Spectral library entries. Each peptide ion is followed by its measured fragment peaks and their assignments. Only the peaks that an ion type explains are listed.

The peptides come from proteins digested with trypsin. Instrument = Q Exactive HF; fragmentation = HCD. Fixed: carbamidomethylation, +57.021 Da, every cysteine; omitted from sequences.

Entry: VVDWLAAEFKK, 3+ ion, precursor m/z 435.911
102.055(2%) [immonium E] 115.086(5%) [int. AA-CO] 120.080(20%) [immonium F] 129.102(73%) [y1-H2O] 130.086(10%) [y1-NH3]
143.081(6%) [int. AA] 147.112(13%) [y1] 157.133(3%) [int. LA-CO] 159.091(61%) [immonium W] 171.148(100%) [a2]
173.091(3%) [int. AE-CO] 185.127(3%) [int. LA] 187.107(6%) [int. VD-CO] 199.143(17%) [b2] 201.086(7%) [int. AE]
215.102(6%) [int. VD] 249.122(2%) [int. EF-CO] 256.164(2%) [int. LAA] 257.195(4%) [y2-H2O] 267.155(2%) [y4-H2O++]
272.122(15%) [int. AAE] 272.174(16%) [int. WL-CO] 275.206(22%) [y2] 276.169(28%) [int. FK] 277.116(2%) [int. EF]
300.169(7%) [int. WL] 311.679(4%) [y5++] 314.169(13%) [b3] 348.153(4%) [int. AEF] 371.205(2%) [int. WLA]
385.205(5%) [int. LAAE] 387.201(3%) [int. EFK-H2O] 401.179(14%) [int. VDW] 403.738(3%) [y7++] 405.211(2%) [int. EFK]
415.195(15%) [int. DWL] 419.190(9%) [int. AAEF] 422.274(23%) [y3] 472.253(6%) [a4] 476.248(2%) [int. AEFK]
486.231(4%) [int. DWLA] 488.265(5%) [y8-NH3++] 496.779(5%) [y8++] 500.248(3%) [b4] 514.264(7%) [int. VDWL]
533.305(6%) [y4-H2O] 551.315(12%) [y4] 554.292(6%) [y9++] 603.826(4%) [y10++] 604.341(2%) [y5-H2O]
622.352(40%) [y5] 675.379(4%) [y6-H2O] 693.389(93%) [y6] 806.473(60%) [y7] 992.551(9%) [y8]
1107.572(7%) [y9]
Confidence in the match: near certain